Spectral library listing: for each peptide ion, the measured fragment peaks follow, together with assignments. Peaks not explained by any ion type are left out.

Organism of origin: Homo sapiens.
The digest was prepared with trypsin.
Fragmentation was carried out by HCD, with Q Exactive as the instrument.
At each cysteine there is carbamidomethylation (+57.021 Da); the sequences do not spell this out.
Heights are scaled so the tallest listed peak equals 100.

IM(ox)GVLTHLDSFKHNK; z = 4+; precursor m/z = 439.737
101.108 : 3 "imm K"; 110.072 : 54 "imm H"; 120.081 : 22 "imm F"; 129.102 : 100 "y1-H2O"; 130.086 : 8 "y1-NH3"; 147.113 : 12 "y1"; 197.128 : 6 "b2-CH4SO"; 261.156 : 10 "y2";
304.132 : 4 "M(ox)GV internal"; 380.206 : 4 "y3-H2O"; 398.215 : 13 "y3"; 563.293 : 10 "y9(2+)"; 613.814 : 5 "y10(2+)"; 670.360 : 6 "y11(2+)"; 875.431 : 6 "y7"; 988.508 : 5 "y8"
Assignment confidence: 0.99

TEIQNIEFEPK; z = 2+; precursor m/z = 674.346
101.071 : 10 "imm Q"; 102.056 : 8 "imm E"; 120.081 : 11 "imm F"; 129.102 : 55 "y1-H2O"; 130.087 : 9 "y1-NH3"; 147.113 : 31 "y1"; 203.103 : 78 "a2"; 215.139 : 7 "EI-CO internal";
225.122 : 9 "EI-H2O internal"; 226.155 : 11 "y2-H2O"; 227.138 : 8 "y2-NH3"; 231.097 : 100 "b2"; 242.150 : 18 "IQ internal"; 243.109 : 7 "QN internal"; 243.133 : 6 "EI internal"; 244.166 : 66 "y2";
355.198 : 28 "y3-H2O"; 356.196 : 10 "IQN internal"; 357.180 : 6 "NIE internal"; 520.279 : 8 "y4"; 876.448 : 52 "y7"; 975.495 : 20 "b8"; 987.471 : 8 "y8-NH3"; 988.470 : 8 "y8-NH3 isotope";
1004.498 : 18 "y8"; 1117.600 : 8 "y9"
Assignment confidence: 0.99

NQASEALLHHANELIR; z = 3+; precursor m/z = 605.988
101.072 : 27 "imm Q"; 102.056 : 22 "imm E"; 110.072 : 100 "imm H"; 175.119 : 29 "y1"; 226.082 : 26 "b2-NH3"; 243.109 : 24 "b2"; 288.118 : 6 "ASE internal"; 288.203 : 4 "y2";
359.156 : 5 "ASEA internal"; 401.289 : 5 "y3"; 426.739 : 17 "y7(2+)"; 495.270 : 15 "y8(2+)"; 643.865 : 7 "y11(2+)"; 715.406 : 5 "y6"; 751.910 : 16 "y13(2+)"; 752.410 : 17 "y13(2+) isotope";
852.475 : 24 "y7"; 989.522 : 20 "y8"
Assignment confidence: 0.99

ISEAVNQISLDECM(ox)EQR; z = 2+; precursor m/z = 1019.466
175.119 : 12 "y1"; 183.113 : 8 "b2-H2O"; 243.109 : 15 "NQ internal"; 288.119 : 37 "SEA internal"; 303.178 : 9 "y2"; 312.155 : 18 "b3-H2O"; 387.188 : 32 "SEAV internal"; 401.203 : 25 "b4";
739.287 : 11 "y5"; 983.349 : 17 "y7"; 1032.438 : 13 "y8-CH4SO"; 1096.436 : 17 "y8"; 1119.472 : 65 "y9-CH4SO"; 1183.472 : 100 "y9"; 1296.555 : 32 "y10"
Assignment confidence: 0.99

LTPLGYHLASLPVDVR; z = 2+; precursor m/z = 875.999
110.072 : 6 "imm H"; 175.119 : 18 "y1"; 274.187 : 100 "y2"; 294.181 : 6 "b3-H2O"; 585.335 : 8 "y5"; 768.937 : 31 "y14(2+)"; 785.451 : 7 "y7"; 856.485 : 30 "y8";
969.570 : 20 "y9"
Assignment confidence: 0.99

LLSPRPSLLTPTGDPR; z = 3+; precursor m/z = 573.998
112.087 : 4 "imm R-NH3"; 175.119 : 15 "y1"; 199.181 : 21 "a2"; 227.176 : 9 "b2"; 254.160 : 2 "y2-H2O"; 255.145 : 5 "y2-NH3"; 272.172 : 100 "y2"; 321.664 : 2 "y6(2+)";
371.156 : 13 "PTGD internal"; 372.188 : 2 "y7(2+)"; 545.270 : 2 "y5"; 642.318 : 14 "y6"; 747.404 : 4 "y14(2+)"; 747.906 : 4 "y14(2+) isotope"; 751.445 : 5 "b7"; 836.532 : 4 "a8";
864.532 : 9 "b8"; 977.610 : 6 "b9"; 1050.667 : 2 "a10"; 1078.659 : 3 "b10"
Assignment confidence: 0.99